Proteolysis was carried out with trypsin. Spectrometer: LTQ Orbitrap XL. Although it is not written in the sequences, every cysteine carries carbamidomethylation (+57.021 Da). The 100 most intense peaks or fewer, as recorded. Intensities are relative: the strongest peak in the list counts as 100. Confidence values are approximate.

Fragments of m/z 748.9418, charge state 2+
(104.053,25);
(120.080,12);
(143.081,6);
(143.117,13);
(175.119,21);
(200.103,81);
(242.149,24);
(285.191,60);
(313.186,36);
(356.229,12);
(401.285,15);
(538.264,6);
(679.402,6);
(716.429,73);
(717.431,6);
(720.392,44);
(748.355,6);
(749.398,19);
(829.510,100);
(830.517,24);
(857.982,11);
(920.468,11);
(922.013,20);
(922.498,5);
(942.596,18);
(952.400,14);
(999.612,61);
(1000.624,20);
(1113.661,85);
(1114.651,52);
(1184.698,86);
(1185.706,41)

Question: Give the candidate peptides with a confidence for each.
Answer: AAGLANGLLSIDLLR, probability 0.99

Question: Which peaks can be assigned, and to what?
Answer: y1 = 175.12; y3 = 401.29; y6 = 716.43; y7 = 829.51; y8 = 942.60; y9 = 999.61; y10 = 1113.66; y11 = 1184.70; b2 = 143.08; b3 = 200.10; b4 = 313.19; b7-NH3 = 538.26; a4 = 285.19; internal AGL = 242.15; y6 isotope = 717.43; y7 isotope = 830.52; y11 isotope = 1185.71

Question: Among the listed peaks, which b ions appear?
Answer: b2, b3 and b4.

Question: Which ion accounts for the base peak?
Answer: The ion observed at m/z 829.510 is y7. It represents the last 7 residues (LSIDLLR), charge 1+.

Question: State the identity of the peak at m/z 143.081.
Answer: What appears at m/z 143.081 is b2, namely the first 2 residues (AA), charge 1+.

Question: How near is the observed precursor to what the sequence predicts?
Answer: We calculate m/z 748.9434, so the error is -2.1 ppm.